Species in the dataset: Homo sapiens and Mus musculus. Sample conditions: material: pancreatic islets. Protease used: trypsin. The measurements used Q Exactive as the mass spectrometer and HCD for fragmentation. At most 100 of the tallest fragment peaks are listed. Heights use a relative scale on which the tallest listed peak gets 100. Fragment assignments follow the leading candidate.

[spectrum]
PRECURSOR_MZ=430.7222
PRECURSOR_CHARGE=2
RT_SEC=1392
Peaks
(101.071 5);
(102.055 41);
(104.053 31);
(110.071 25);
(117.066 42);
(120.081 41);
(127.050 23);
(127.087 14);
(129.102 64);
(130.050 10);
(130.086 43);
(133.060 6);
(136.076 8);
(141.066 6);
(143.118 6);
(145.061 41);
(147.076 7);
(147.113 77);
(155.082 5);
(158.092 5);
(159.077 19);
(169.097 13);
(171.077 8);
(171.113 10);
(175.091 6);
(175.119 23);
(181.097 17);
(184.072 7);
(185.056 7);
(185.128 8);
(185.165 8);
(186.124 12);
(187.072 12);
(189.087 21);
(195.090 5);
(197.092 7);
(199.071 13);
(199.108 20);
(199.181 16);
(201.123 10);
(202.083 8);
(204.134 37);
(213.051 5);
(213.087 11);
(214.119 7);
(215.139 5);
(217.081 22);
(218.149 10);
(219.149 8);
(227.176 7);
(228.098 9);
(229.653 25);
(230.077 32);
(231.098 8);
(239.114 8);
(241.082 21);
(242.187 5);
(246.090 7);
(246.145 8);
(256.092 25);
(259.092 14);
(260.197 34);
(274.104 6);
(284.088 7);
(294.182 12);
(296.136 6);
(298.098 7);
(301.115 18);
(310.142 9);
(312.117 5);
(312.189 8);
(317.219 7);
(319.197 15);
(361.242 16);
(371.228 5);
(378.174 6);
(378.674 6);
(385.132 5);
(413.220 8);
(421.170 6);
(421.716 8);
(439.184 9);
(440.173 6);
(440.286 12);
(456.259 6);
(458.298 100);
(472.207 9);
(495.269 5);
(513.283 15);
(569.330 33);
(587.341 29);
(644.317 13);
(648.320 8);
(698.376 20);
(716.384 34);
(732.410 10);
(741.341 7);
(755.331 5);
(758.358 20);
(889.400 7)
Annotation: y(1) +K 147.113 | y(2) +L 260.197 | y(3) +T 361.242 | y(4) +P 458.298 | y(4)++ 229.653 | y(5) +E 587.341 | y(6) +E 716.384 | b(2) +GS 145.061 | b(3) +E 274.104 | y(1)-H2O 129.102 | y(1)-NH3 130.086 | y(2)-H2O 242.187 | y(4)-H2O 440.286 | y(5)-H2O 569.330 | y(6)-H2O 698.376 | b(2)-H2O 127.050 | b(3)-H2O 256.092 | b(4)-H2O 385.132 | a(2) 117.066 | parent-H2O++ 421.716 | imm E 102.055
Best hit: GSEEPTLK
Conf.: secure
Next best: none
PTMs: none
Formula: C36H61N9O15
Calculated mass: 859.4287 Da
Error: +1.3 ppm
Bonds covered: 6 of 7
Species: Homo sapiens
Measured neutral mass: 859.430 Da